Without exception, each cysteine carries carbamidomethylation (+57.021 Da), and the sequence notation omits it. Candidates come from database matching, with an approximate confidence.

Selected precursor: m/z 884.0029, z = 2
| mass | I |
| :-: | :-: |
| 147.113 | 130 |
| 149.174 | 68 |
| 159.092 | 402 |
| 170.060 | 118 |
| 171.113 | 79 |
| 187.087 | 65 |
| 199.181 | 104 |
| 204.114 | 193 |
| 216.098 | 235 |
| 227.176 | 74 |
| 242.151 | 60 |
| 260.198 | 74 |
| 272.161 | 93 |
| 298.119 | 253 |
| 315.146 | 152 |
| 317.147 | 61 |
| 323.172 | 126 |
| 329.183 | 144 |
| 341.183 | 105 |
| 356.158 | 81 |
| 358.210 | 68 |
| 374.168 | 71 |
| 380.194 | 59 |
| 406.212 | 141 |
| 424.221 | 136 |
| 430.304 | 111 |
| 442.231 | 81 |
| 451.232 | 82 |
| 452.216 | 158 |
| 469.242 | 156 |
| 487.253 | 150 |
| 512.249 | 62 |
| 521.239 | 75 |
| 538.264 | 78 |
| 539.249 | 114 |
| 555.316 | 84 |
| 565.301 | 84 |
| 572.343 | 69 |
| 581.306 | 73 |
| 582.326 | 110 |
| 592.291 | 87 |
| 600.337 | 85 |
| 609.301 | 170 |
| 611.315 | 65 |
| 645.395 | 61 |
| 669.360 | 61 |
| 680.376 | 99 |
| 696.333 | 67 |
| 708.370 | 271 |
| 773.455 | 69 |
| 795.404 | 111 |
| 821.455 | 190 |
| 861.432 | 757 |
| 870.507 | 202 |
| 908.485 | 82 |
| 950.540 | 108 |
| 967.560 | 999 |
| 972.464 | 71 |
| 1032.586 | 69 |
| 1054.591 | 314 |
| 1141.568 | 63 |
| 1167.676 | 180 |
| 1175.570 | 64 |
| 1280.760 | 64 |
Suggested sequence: LGTSQILSPPGATNAVIK
Match confidence: confident
Formula: C78H135N21O25
Theoretical neutral mass: 1765.9938 Da
Precursor error: -1.4 ppm
Share of listed intensity explained: 43%
Cleavages seen: 12 of 17
From protein: Autotransporter beta-domain protein (HMPREF0397_0697, D5RBW2)
Taxon: Fusobacterium nucleatum
Precursor neutral mass: 1765.991 Da
Residues whose order the peaks leave open: L1-G2, S4-Q5, G11-A12, T13-N14, A15-V16
Fragment matches:
y1+ 147.113
b2+ 171.113
y2+ 260.198
b3+ 272.161
int. TSQ 317.147
int. PPGA 323.172
int. SQI 329.183
b4-H2O+ 341.183
int. GTSQ 374.168
int. PPGAT 424.221
y4+ 430.304
b5-H2O+ 469.242
b5+ 487.253
int. PGATNA 512.249
int. PPGATN 538.264
a6+ 572.343
b6-H2O+ 582.326
b6+ 600.337
y6+ 645.395
y8+ 773.455
y9+ 870.507
y10-NH3+ 950.540
y10+ 967.560
y11+ 1054.591
y12+ 1167.676
y13+ 1280.760

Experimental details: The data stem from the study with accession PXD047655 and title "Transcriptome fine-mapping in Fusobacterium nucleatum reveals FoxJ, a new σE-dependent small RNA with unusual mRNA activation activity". This one is from Fusobacterium nucleatum subsp. nucleatum ATCC 23726. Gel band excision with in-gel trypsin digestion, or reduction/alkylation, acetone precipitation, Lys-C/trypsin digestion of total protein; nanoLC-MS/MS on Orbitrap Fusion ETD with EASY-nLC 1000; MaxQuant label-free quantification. Experimental condition: strain: ATCC 23726; material: cells; genome: NZ_CP028109.1. Digest: trypsin. Measured on Orbitrap Fusion (HCD).